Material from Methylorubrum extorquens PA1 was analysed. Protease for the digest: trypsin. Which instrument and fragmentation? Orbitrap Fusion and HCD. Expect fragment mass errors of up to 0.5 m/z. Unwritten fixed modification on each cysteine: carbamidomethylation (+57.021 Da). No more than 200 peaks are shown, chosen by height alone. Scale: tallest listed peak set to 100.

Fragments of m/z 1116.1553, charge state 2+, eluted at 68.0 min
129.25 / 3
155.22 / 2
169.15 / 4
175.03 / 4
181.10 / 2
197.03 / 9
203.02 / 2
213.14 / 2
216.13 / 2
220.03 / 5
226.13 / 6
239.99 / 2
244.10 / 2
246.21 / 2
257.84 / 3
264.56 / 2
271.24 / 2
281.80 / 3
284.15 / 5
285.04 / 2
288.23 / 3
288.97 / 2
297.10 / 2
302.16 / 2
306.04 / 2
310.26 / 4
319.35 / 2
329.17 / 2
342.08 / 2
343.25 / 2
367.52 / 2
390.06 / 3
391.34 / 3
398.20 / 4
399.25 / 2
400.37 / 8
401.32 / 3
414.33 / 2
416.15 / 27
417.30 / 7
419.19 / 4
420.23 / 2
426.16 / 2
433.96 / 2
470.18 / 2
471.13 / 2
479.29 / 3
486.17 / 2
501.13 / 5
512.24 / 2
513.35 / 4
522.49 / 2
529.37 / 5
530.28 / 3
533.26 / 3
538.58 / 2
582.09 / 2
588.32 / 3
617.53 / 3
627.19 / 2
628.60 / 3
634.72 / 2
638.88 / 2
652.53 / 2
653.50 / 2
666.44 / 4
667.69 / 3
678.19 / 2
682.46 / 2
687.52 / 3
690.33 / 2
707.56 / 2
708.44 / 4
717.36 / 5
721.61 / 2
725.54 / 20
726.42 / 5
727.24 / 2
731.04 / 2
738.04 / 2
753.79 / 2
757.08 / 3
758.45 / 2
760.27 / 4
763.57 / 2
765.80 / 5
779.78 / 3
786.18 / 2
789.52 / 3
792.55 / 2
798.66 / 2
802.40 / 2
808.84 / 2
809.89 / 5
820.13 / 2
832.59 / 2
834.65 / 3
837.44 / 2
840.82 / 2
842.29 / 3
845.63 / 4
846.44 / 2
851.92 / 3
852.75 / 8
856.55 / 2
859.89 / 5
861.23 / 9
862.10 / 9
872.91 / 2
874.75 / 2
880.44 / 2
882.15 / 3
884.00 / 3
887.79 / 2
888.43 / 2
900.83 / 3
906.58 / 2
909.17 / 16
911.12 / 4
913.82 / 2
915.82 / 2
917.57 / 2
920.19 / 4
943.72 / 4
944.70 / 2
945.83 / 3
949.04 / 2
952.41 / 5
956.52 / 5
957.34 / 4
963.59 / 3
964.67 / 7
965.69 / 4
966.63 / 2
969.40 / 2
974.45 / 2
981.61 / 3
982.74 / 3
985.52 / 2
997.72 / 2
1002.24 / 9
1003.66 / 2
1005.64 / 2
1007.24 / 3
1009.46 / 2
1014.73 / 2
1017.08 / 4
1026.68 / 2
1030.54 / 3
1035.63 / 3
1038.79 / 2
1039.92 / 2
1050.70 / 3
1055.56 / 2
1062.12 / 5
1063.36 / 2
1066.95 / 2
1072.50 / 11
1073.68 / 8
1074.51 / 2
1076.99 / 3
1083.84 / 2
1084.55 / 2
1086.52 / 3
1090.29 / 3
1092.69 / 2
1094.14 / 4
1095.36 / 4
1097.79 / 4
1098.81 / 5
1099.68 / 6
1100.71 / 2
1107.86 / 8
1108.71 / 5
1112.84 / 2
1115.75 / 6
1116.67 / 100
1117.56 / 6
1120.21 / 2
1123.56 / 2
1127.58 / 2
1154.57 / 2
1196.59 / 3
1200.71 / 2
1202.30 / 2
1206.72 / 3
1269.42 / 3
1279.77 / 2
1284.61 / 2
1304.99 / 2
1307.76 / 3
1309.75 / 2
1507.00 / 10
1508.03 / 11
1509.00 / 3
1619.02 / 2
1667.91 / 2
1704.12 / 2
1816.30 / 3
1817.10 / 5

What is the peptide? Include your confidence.
AKPKIEAILKEEGVPVLPVSN
Match confidence: secure, 99%

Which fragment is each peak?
[(220.03, "y2"), (319.35, "y3"), (416.15, "y4"), (529.37, "y5"), (725.54, "y7"), (538.58, "b5"), (964.67, "b9"), (1092.69, "b10"), (1507.00, "b14"), (1816.30, "b17"), (302.16, "y3-NH3"), (512.24, "y5-NH3"), (707.56, "y7-H2O"), (708.44, "y7-NH3"), (721.61, "b7-NH3"), (834.65, "b8-NH3"), (417.30, "y4 isotope"), (726.42, "y7 isotope"), (965.69, "b9 isotope"), (1508.03, "b14 isotope")]

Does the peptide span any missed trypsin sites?
Cleavage was missed after K4 and K10, for a total of 2.

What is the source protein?
Methanol oxidation system protein MoxJ (moxJ, A0AAX3WCM5), residues 280 to 300 (not unique: other genes encoding it, 2).

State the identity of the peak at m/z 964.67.
The identity of the m/z 964.67 peak is b9: the first 9 residues (AKPKIEAIL), charge 1+.